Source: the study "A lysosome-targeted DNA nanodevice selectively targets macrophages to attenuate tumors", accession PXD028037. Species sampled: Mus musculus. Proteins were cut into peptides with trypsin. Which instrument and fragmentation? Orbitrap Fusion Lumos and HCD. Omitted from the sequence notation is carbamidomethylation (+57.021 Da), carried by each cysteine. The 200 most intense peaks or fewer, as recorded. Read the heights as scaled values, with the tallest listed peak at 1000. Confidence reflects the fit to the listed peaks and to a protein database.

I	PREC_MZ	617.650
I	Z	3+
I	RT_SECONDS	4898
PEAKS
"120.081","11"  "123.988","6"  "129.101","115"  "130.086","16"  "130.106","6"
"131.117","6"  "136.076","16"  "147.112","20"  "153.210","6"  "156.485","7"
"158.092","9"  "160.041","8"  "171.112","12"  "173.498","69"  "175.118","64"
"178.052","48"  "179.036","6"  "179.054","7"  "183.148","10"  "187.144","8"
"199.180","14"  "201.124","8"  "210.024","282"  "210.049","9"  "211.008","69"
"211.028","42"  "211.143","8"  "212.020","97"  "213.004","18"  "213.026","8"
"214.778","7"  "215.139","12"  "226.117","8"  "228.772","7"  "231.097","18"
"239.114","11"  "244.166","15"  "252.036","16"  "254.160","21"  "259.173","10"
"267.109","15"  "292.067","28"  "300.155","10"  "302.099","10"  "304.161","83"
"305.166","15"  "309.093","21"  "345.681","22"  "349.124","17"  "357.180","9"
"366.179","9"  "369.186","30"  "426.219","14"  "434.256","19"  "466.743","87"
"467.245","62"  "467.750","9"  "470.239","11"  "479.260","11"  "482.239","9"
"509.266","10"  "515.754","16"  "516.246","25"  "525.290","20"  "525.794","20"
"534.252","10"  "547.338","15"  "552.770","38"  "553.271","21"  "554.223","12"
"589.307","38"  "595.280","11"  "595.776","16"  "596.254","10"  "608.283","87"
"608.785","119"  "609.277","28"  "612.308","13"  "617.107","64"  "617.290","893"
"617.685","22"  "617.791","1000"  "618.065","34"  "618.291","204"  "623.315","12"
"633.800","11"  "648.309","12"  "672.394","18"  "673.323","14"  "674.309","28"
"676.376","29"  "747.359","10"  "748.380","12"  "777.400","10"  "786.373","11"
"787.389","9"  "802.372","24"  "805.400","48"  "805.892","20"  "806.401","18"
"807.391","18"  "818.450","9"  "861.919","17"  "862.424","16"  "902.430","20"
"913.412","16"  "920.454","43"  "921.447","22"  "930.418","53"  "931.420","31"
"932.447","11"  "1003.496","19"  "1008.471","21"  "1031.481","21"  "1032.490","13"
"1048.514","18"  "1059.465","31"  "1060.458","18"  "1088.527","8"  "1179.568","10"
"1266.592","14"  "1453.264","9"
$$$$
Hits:
1. KLTELSMQDEELMKR | 90%
Bond coverage: 10 of 14
From protein: Mitochondrial import inner membrane translocase subunit Tim10 (Timm10, P62073)
Protein positions: 68-82
Protein's organism: Mus musculus
Fragment assignments: y1 (175.118), y13²⁺ (805.400), y7 (920.454), y5 (676.376), y8-NH3²⁺ (516.246), y8-NH3 (1031.481), y7-H2O (902.430), y3 (434.256), b6 (672.394), y8 (1048.514), y14²⁺ (861.919), y8-H2O²⁺ (515.754), y14²⁺ isotope (862.424), y4 (547.338), y10 (1266.592), y8-NH3 isotope (1032.490), y10²⁺ (633.800), y9 (1179.568), y1-NH3 (158.092)